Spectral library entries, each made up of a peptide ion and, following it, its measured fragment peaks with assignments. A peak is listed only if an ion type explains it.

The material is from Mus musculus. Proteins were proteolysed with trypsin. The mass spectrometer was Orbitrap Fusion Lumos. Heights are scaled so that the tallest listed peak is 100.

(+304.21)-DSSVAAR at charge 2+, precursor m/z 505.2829
{112.087, 8} = imm(R-NH3); {158.092, 20} = y1-NH3; {175.119, 76} = y1; {229.129, 11} = y2-NH3; {246.156, 7} = y2; {300.166, 10} = y3-NH3; {305.214, 24} = cleaved tag; {420.241, 11} = b1; {576.294, 9} = b3-H2O; {590.325, 100} = y6
{594.305, 24} = b3; {665.378, 8} = a4; {693.373, 21} = b4; {764.410, 14} = b5
Posterior probability: 0.99

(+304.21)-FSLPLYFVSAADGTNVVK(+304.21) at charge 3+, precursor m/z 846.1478
{120.080, 41} = imm(F); {136.075, 41} = imm(Y); {305.214, 18} = cleaved tag; {451.319, 65} = y1; {452.282, 10} = b1; {539.314, 17} = b2; {550.388, 46} = y2; {633.352, 17} = y10^2; {634.387, 11} = b3-H2O; {649.456, 10} = y3
{652.398, 75} = b3; {749.451, 29} = b4; {862.534, 100} = b5; {1025.597, 58} = b6; {1172.665, 19} = b7
Posterior probability: 0.99

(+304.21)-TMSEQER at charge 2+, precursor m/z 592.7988
{112.087, 10} = imm(R-NH3); {158.092, 25} = y1-NH3; {175.119, 100} = y1; {304.161, 12} = y2; {305.214, 22} = cleaved tag; {406.262, 24} = b1; {415.193, 11} = y3-NH3; {432.220, 43} = y3; {537.302, 25} = b2; {606.323, 11} = b3-H2O
{624.334, 28} = b3; {648.294, 13} = y5; {725.381, 13} = a4; {753.376, 33} = b4; {779.333, 13} = y6; {881.434, 15} = b5
Posterior probability: 0.99

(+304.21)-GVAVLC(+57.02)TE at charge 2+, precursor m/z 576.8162
{148.060, 13} = y1; {231.097, 8} = y2-H2O; {234.090, 6} = C(+57.02)T-CO internal; {249.108, 18} = y2; {262.085, 6} = C(+57.02)T internal; {274.121, 3} = LC(+57.02) internal; {305.214, 5} = cleaved tag; {362.235, 9} = b1; {391.128, 2} = y3-H2O; {409.138, 3} = y3
{433.309, 7} = a2; {461.304, 28} = b2; {504.346, 5} = a3; {532.341, 100} = b3; {603.414, 14} = a4; {631.409, 89} = b4; {716.498, 3} = a5; {744.492, 21} = b5
Posterior probability: 0.99

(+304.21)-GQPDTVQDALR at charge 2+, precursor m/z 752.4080
{158.092, 19} = y1-NH3; {175.118, 85} = y1; {213.087, 11} = PD internal; {296.123, 9} = PDT-H2O internal; {305.214, 38} = cleaved tag; {314.132, 21} = PDT internal; {343.161, 10} = VQD internal; {359.239, 100} = y3; {362.235, 27} = b1; {457.240, 9} = y4-NH3
{462.298, 9} = a2; {474.266, 10} = y4; {490.293, 42} = b2; {585.298, 8} = y5-NH3; {656.288, 11} = PDTVQD internal; {702.372, 18} = b4; {785.412, 9} = b5-H2O; {802.440, 75} = y7; {803.421, 15} = b5; {1014.519, 24} = y9
{1145.571, 11} = b8
Posterior probability: 0.99